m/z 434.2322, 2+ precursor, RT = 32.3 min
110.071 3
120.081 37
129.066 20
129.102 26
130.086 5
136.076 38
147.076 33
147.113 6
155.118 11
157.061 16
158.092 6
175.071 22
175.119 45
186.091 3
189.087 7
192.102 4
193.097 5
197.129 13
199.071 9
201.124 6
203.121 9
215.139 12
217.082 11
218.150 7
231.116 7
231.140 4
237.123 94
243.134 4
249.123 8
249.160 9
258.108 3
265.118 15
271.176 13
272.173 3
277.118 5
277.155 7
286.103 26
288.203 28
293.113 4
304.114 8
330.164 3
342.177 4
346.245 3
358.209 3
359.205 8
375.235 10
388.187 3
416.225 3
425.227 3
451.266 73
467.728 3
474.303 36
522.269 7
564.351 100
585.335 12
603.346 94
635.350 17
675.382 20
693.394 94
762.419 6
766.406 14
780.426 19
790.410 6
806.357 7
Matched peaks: 175.119 -> y1, 288.203 -> y2, 451.266 -> y3, 564.351 -> y4, 693.394 -> y5, 780.426 -> y6, 175.071 -> b2, 304.114 -> b3, 158.092 -> y1-NH3, 271.176 -> y2-NH3, 762.419 -> y6-H2O, 157.061 -> b2-H2O, 286.103 -> b3-H2O, 147.076 -> a2, 425.227 -> precursor-H2O++, 189.087 -> int. SQ[Deamidated]-CO, 199.071 -> int. SQ[Deamidated]-H2O, 215.139 -> int. Q[Deamidated]L-CO, 217.082 -> int. SQ[Deamidated], 243.134 -> int. Q[Deamidated]L, 249.160 -> int. LY-CO, 277.155 -> int. LY, 330.164 -> int. SQ[Deamidated]L, 136.076 -> Imm-Y
Match: SSQ[Deamidated]LYLR
Confidence: almost certain
Other possibilities: none close
Modifications: deamidation on Q3 | Elemental formula: C38H62N10O13 | Calculated mass: 866.4498 Da | Error: +0.1 ppm | Cleavages seen: 6 of 6 | Source protein: Serine/threonine-protein kinase 35 (STK35, Q8TDR2) | Location: 284-290 | Residues whose order the peaks leave open: none

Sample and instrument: The material is from Homo sapiens. The proteins had been digested by trypsin. Peptides were fragmented with HCD.